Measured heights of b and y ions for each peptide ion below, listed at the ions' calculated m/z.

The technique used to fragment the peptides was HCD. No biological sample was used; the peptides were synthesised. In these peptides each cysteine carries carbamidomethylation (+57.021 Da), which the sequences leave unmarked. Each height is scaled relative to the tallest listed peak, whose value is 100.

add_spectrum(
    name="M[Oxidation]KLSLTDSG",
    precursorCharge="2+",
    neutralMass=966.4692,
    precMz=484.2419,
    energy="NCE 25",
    mz=[163.071, 805.412, 403.210, 589.338, 690.385, 446.726, 389.222, 278.098, 276.138, 476.254, 379.146, 345.696, 692.346, 492.230, 579.262, 820.441, 295.173, 892.444],
    h=[100, 91, 61, 45, 42, 42, 24, 22, 21, 17, 14, 10, 5, 5, 4, 3, 2, 1],
    annotation=["y2", "b7", "b7²⁺", "b5", "b6", "b8²⁺", "b3", "y3", "b2", "b4", "y4", "b6²⁺", "y7", "y5", "y6", "y8", "b5²⁺", "b8"]
)

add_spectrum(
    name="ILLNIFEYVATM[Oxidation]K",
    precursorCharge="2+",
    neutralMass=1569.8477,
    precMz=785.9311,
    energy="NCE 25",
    mz=[1004.476, 227.175, 454.302, 1231.603, 1344.687, 466.233, 857.407, 567.386, 1117.560, 395.196, 728.365, 340.259, 672.847, 565.301, 294.148, 729.389, 714.455, 1105.629, 843.497, 147.113, 1006.561, 1457.771, 1176.666, 616.305, 559.284, 502.742, 1277.714, 1424.749],
    h=[100, 83, 52, 38, 33, 31, 28, 28, 22, 22, 22, 19, 17, 12, 7, 7, 5, 3, 3, 3, 3, 2, 2, 2, 2, 1, 1, 1],
    annotation=["y8", "b2", "b4", "y10", "y11", "y4", "y7", "b5", "y9", "y3", "y6", "b3", "y11²⁺", "y5", "y2", "y12²⁺", "b6", "b9", "b7", "y1", "b8", "y12", "b10", "y10²⁺", "y9²⁺", "y8²⁺", "b11", "b12"]
)

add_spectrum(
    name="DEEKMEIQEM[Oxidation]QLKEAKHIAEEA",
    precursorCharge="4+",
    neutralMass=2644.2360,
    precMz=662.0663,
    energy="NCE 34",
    mz=[245.077, 762.297, 374.119, 502.214, 502.224, 633.255, 669.320, 997.495, 821.909, 219.098, 757.388, 868.452, 942.480, 797.415, 743.029, 532.261, 885.938, 619.841, 381.652, 809.723, 683.870, 1125.590, 801.063, 563.299, 419.177],
    h=[100, 47, 25, 19, 19, 17, 17, 16, 15, 15, 15, 14, 12, 11, 8, 8, 7, 7, 7, 7, 6, 6, 6, 5, 5],
    annotation=["b2", "b6", "b3", "b4", "b8²⁺", "b5", "y6", "y9", "y14²⁺", "y2", "y13²⁺", "y8", "y16²⁺", "y7", "b18³⁺", "y5", "y15²⁺", "y11²⁺", "b6²⁺", "b20³⁺", "y12²⁺", "y10", "y20³⁺", "y10²⁺", "y4"]
)